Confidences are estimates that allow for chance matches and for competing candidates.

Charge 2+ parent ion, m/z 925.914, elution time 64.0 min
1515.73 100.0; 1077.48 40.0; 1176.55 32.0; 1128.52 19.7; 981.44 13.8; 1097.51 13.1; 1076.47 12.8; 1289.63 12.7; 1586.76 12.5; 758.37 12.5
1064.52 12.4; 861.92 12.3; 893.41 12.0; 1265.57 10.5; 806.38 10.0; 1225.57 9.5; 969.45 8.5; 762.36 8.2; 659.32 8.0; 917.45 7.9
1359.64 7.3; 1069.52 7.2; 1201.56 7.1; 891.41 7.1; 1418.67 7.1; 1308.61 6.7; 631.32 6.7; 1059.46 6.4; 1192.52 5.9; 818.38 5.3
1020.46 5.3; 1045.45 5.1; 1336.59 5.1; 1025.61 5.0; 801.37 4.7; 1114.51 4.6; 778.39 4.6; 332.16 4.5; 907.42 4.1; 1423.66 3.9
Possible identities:
1. SYLSAHFYQQM(+15.99)AM(+15.99)NK - highly likely
Mods: oxidation on M11 and oxidation on M13
Formula: C81H119N21O25S2
Calculated mass: 1849.8127 Da
Backbone bonds with an ion: 5 of 14
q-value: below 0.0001
Organism: Toxoplasma gondii
Neutral mass: 1849.813 Da
Peak annotations: 1128.52 = y9-CH4SO; 981.44 = y8-CH4SO; 1097.51 = b9; 1265.57 = y10-CH4SO; 806.38 = b7; 1225.57 = b10; 969.45 = b8; 659.32 = b6; 1308.61 = b11-CH4SO; 631.32 = a6; 1192.52 = y9; 818.38 = y7-CH4SO; 1045.45 = y8; 778.39 = a7

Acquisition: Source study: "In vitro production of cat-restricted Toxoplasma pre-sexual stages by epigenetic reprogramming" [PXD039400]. The study covers Homo sapiens and Toxoplasma gondii RH. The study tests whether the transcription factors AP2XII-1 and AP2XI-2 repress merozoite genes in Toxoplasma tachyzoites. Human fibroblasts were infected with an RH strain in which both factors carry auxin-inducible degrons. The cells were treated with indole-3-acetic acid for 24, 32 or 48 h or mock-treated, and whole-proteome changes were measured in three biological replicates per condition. Experimental condition: strain: RH AP2XII-1 mAID / AP2XI-2 mAID; material: infected human foreskin fibroblast cells; genotype: AP2XII-1 and AP2XI-2 conditional double knockdown (auxin-inducible degron); treatment: indole-3-acetic acid (AP2 depletion); time: 48 h; medium: DMEM with 10% fetal bovine serum. Proteins were proteolysed with trypsin. The instrument in this experiment was Q Exactive HF.